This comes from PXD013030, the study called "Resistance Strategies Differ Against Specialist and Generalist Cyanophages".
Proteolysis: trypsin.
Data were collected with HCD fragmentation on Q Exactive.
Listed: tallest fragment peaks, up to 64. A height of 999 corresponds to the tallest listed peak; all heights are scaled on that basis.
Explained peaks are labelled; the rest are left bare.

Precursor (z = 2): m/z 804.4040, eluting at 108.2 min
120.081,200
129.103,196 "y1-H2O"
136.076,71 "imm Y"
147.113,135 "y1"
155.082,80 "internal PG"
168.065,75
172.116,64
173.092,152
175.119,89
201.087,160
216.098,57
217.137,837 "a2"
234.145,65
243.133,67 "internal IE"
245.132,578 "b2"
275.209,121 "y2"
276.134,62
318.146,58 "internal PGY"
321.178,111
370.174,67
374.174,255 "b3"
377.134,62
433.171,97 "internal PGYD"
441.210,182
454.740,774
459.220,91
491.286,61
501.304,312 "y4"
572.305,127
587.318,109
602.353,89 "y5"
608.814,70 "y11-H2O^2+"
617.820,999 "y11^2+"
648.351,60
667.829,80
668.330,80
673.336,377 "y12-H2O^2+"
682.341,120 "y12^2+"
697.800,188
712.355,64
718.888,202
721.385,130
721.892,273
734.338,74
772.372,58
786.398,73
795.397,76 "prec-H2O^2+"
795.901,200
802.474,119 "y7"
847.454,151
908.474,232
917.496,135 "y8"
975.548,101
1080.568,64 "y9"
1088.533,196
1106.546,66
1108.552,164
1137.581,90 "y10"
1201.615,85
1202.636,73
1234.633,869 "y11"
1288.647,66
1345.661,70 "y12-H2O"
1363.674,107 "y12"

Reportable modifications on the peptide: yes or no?
None.

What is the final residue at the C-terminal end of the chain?
It is lysine (K).

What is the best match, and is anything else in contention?
MIEPGYDSLTPEKK [99%]

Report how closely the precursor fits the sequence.
The computed m/z is 804.4029; the error is therefore +1.4 ppm.

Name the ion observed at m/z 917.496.
Identity of m/z 917.496: y8 - the last 8 residues (DSLTPEKK), charge 1+.

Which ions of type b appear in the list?
b2 and b3.

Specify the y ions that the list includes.
y1, y2, y4, y5, y7, y8, y9, y10, y11 and y12.